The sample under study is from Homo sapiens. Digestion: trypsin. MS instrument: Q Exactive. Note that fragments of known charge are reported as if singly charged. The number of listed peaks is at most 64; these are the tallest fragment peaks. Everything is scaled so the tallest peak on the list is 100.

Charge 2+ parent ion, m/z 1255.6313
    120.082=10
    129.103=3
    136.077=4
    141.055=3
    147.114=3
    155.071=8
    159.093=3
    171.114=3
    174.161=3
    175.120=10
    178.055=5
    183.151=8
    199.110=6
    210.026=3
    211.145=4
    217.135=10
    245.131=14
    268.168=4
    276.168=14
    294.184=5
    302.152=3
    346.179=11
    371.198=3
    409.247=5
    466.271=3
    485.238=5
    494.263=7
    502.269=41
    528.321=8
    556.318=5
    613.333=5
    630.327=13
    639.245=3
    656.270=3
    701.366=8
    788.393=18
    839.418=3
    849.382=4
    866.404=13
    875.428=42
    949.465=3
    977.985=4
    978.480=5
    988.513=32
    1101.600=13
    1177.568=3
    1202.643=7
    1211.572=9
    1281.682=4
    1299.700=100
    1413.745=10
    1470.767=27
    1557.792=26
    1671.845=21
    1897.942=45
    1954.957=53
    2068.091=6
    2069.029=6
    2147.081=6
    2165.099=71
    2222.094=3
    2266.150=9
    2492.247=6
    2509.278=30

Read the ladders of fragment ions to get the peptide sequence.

With a charge of 2+, the precursor at m/z 1255.6313 amounts to 2509.248 Da as a neutral molecule.

y ions: C-terminus first, starting mass water plus a proton (19.018):
y1 175.120: +156.102 = R
y2 276.168: +101.048 = T
y4 502.269: +226.101 = a gap that may be E + P (this step gives no order)
y5 630.327: +128.058 = Q
y6 701.366: +71.039 = A
y7 788.393: +87.027 = S
y8 875.428: +87.035 = S
y9 988.513: +113.085 = L/I
y10 1101.600: +113.087 = L/I
y11 1202.643: +101.043 = T
y12 1299.700: +97.057 = P
y13 1413.745: +114.045 = N
y14 1470.767: +57.022 = G
y15 1557.792: +87.025 = S
y16 1671.845: +114.053 = N
y18 1897.942: +226.097 = a gap that may be E + P (this step gives no order)
y19 1954.957: +57.015 = G
y21 2165.099: +210.142 = a gap that may be L/I + P (this step gives no order)
y22 2266.150: +101.051 = T
Delta mass, final y ion to intact peptide (MH+): 244.11 = a gap that may be F + P, or L/I + M, or M(+15.99) + P (this step gives no order)

b-ion series, N-terminus onward, starting at 1.007 (a proton):
b2 245.131: +244.124 = a gap that may be F + P, or L/I + M (this step gives no order)
b3 346.179: +101.048 = T
b5 556.318: +210.139 = a gap that may be L/I + P (this step gives no order)
b6 613.333: +57.015 = G
b? 1211.572: +598.239 = an open gap

The steps fix [gap 244.124]T[gap 210.139]G[gap 226.097]NSGNPTLLSSAQ[gap 226.101]TR, where a mass stands for residues that they leave open. Mass does not tell L from I, so L stands for either.

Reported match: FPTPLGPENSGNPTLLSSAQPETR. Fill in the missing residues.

FP accounts for the 244.124 gap (calc. 244.121).
PL accounts for the 210.139 gap (calc. 210.137).
PE accounts for the 226.097 gap (calc. 226.095).
PE accounts for the 226.101 gap (calc. 226.095).
Whole peptide: calculated 2509.245 Da, measured 2509.248.

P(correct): 0.99
Assignments: 1299.700 [y12], 2165.099 [y21], 1954.957 [y19], 1897.942 [y18], 875.428 [y8], 502.269 [y4], 988.513 [y9], 1470.767 [y14], 1557.792 [y15], 1671.845 [y16], 788.393 [y7], 276.168 [y2], 245.131 [b2], 630.327 [y5], 1101.600 [y10], 346.179 [b3], 217.135 [a2], 175.120 [y1], 120.082 [immonium F], 1413.745 [y13], 1211.572 [b12], 2266.150 [y22], 701.366 [y6], 183.151 [int(PL-28)], 528.321 [a5], 494.263 [int(PLGPE)], 1202.643 [y11], 2147.081 [y21-18], 199.110 [int(PT)], 978.480 [y19^2+ iso1], 556.318 [b5], 613.333 [b6], 409.247 [int(PTPL)], 485.238 [y4-17], 268.168 [int(PLG)], 977.985 [y19^2+], 211.145 [int(PL)], 1281.682 [y12-18], 949.465 [y18^2+], 171.114 [int(LG)], 466.271 [int(PTPLG)]